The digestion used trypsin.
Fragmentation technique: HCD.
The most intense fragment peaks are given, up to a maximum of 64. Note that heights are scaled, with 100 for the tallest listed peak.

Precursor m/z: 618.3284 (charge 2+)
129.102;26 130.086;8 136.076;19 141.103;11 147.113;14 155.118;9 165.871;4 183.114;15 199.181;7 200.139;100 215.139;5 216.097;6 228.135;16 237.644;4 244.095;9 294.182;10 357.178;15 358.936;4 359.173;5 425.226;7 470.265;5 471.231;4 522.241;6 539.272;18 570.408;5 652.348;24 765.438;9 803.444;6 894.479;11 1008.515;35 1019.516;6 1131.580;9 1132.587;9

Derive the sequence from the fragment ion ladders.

Precursor at m/z 618.3284 and 2+, hence neutral mass 1234.642 Da.

y ladder (C-terminus first), start = water + proton (19.018):
y1 147.113: +128.095 = K
y2 294.182: +147.069 = F
y3 425.226: +131.044 = M
y4 539.272: +114.046 = N
y5 652.348: +113.076 = L/I
y6 765.438: +113.090 = L/I
y7 894.479: +129.041 = E
y8 1008.515: +114.036 = N
Between the last y ion and the whole peptide (MH+): 227.13 = a gap (could be A + R, or L/I + N, or Q + V, in either order)

These singly charged ions give only part of the sequence: (227.13 Da)NELLNMFK. Each L may be isoleucine.

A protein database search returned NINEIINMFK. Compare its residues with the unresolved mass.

NI weighs 227.127, for the gap of 227.13.
The whole peptide comes to 1234.638 Da, against 1234.642 measured.

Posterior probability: 0.99
Explained peaks: 129.10 y1-H2O, 130.09 y1-NH3, 147.11 y1, 200.14 a2, 216.10 int NE-CO, 228.14 b2, 244.10 int NE, 294.18 y2, 357.18 int INE, 359.17 int INM, 425.23 y3, 470.27 int INEI, 522.24 y4-NH3, 539.27 y4, 652.35 y5, 765.44 y6, 894.48 y7, 1008.52 y8